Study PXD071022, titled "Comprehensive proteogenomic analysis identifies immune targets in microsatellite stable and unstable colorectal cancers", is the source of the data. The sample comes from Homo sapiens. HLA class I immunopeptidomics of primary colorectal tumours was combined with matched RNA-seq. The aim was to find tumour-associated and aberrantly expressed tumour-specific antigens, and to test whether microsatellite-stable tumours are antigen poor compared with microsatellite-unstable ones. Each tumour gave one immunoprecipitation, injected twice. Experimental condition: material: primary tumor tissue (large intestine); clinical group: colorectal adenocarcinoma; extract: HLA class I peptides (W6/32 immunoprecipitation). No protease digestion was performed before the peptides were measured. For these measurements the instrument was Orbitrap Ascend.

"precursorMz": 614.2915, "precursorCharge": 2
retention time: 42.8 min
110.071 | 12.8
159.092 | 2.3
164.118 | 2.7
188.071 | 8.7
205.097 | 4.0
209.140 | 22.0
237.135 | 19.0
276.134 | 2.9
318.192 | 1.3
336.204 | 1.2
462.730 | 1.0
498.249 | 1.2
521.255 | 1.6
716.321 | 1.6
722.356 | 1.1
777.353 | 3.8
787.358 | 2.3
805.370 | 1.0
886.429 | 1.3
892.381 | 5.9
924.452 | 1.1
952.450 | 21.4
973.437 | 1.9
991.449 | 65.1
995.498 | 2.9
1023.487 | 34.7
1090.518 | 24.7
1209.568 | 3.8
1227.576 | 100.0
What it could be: {"HVVDRDTEAW": "99%"}
Modified residues: none
Elemental formula: C53H78N16O18
Calculated monoisotopic mass: 1226.5680 Da
Share of listed intensity explained: 93%
Bonds covered: 7 of 9
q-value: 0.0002
Protein match: Endonuclease V (ENDOV, Q8N8Q3)
Location: 27-36
Neutral mass: 1226.568 Da
Stretches of unproven order: R5-D6, T7-E8
Marked peaks: immonium H = 110.07 | immonium W = 159.09 | y1 = 205.10 | a2 = 209.14 | b2 = 237.14 | y2 = 276.13 | b3-H2O = 318.19 | b3 = 336.20 | b6 = 722.36 | y6 = 777.35 | y7 = 892.38 | a8 = 924.45 | b8 = 952.45 | y8-H2O = 973.44 | y8 = 991.45 | a9 = 995.50 | b9 = 1023.49 | y9 = 1090.52 | precursor = 1227.58